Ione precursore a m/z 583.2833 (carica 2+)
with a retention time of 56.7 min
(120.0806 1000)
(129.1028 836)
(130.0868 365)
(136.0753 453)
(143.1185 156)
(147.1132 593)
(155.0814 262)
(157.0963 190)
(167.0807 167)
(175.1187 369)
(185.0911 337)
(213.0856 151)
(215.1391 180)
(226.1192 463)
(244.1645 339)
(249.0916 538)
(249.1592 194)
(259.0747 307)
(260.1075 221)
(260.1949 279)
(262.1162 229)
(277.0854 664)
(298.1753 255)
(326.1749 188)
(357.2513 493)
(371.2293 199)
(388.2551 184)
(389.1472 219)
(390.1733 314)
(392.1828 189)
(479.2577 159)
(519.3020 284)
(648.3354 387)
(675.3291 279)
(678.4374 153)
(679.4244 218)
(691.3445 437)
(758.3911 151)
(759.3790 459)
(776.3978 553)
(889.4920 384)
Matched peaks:
mz,ion
147.1132,y1+ +K
260.1949,y2+ +L
388.2551,y3+ +Q
519.3020,y4+ +M
648.3354,y5+ +E
776.3978,y6+ +Q
889.4920,y7+ +L
277.0854,b2+ +M[Oxidation]E
390.1733,b3+ +L
129.1028,y1-H2O+
130.0868,y1-NH3+
371.2293,y3-NH3+
758.3911,y6-H2O+
759.3790,y6-NH3+
213.0856,b2-CH4SO+
259.0747,b2-H2O+
249.0916,a2+
260.1075,internal MQ
389.1472,internal QEM
Best candidate: M[Oxidation]ELQEMQLK [0.50] or M[Oxidation]EIQEMQLK [0.50]

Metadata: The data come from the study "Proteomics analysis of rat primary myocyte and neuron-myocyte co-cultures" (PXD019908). Origin (species): Rattus norvegicus. The study asks how sympathetic neurons affect cardiomyocyte network dynamics and conduction, using neonatal rat cardiomyocyte monocultures and sympathetic stellate neuron–cardiomyocyte co-cultures. Label-free proteomics compared co-cultures with myocyte monocultures. Only the co-culture runs are in this set. Conditions of this sample: material: neonatal cardiomyocyte and sympathetic neuron co-culture cells; treatment: co-culture with sympathetic stellate neurons. The enzyme used for digestion was trypsin. Measured on Q Exactive.